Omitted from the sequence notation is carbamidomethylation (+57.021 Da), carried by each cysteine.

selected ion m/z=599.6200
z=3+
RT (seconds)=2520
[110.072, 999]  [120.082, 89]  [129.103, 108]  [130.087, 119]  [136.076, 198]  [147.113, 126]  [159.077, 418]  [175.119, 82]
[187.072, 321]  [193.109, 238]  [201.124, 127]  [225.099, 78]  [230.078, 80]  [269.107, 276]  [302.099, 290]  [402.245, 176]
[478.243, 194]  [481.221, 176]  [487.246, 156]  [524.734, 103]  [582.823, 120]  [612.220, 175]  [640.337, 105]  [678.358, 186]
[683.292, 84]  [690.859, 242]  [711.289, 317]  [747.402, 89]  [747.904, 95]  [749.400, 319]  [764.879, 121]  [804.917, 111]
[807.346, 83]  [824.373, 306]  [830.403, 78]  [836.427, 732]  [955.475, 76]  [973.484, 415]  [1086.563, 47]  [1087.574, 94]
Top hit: HMNDNVLHSAFEVGAR
Confidence: 0.99
Close rivals: none found
PTMs: none
Formula: C76H117N25O24S
Monoisotopic mass: 1795.8424 Da
Precursor mass error: -2.4 ppm
Protein match: GDP-L-fucose synthase (GFUS, Q13630)
Protein positions: 92-107
Species: Homo sapiens
Precursor neutral mass: 1795.838 Da
Peak identities: 110.072 is imm. H | 120.082 is imm. F | 159.077 is internal-SA | 175.119 is y1 | 225.099 is internal-HS | 230.078 is internal-ND | 269.107 is b2 | 402.245 is y4 | 478.243 is y9-H2O^2 | 481.221 is b8^2 | 487.246 is y9^2 | 524.734 is b9^2 | 612.220 is b5 | 678.358 is y6 | 683.292 is a6 | 711.289 is b6 | 749.400 is y7 | 764.879 is y14^2 | 807.346 is b7-NH3 | 824.373 is b7 | 830.403 is y15^2 | 836.427 is y8 | 955.475 is y9-H2O | 973.484 is y9 | 1086.563 is y10

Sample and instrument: Taxonomy: Homo sapiens. For these spectra the fragmentation method was HCD.